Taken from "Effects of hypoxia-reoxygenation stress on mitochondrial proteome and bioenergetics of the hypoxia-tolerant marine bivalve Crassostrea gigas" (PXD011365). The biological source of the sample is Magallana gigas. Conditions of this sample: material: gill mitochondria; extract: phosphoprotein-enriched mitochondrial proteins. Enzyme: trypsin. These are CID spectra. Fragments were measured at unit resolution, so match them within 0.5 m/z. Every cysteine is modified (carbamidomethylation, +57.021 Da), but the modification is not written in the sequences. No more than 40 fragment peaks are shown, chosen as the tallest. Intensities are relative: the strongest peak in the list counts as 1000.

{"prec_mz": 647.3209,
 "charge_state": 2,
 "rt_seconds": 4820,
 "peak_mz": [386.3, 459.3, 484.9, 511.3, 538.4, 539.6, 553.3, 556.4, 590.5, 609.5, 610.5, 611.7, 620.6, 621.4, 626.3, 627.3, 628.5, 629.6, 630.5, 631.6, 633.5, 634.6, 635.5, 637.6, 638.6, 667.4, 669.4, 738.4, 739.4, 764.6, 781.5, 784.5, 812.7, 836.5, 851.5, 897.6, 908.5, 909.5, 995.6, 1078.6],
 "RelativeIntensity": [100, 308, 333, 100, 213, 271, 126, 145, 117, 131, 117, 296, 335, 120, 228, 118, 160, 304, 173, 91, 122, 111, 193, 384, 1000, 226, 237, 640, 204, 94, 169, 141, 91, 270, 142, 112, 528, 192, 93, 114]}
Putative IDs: {"NTGLGIANFCAR": "confident"}
Modifications: only the fixed ones; Molecular formula: C54H88N18O17S; Explained intensity: 45%; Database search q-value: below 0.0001; Taxon: Magallana gigas; Order not fixed by the main ion series: F9-R12
Matched peaks: 386.3 -> b4, 511.3 -> y9 2+, 538.4 -> b6-H2O, 553.3 -> y4, 556.4 -> b6, 590.5 -> y11 2+, 609.5 -> b7-H2O, 638.6 -> parent-H2O 2+, 667.4 -> y5, 738.4 -> y6, 739.4 -> y6 iso1, 851.5 -> y7, 908.5 -> y8, 909.5 -> y8 iso1, 1078.6 -> y10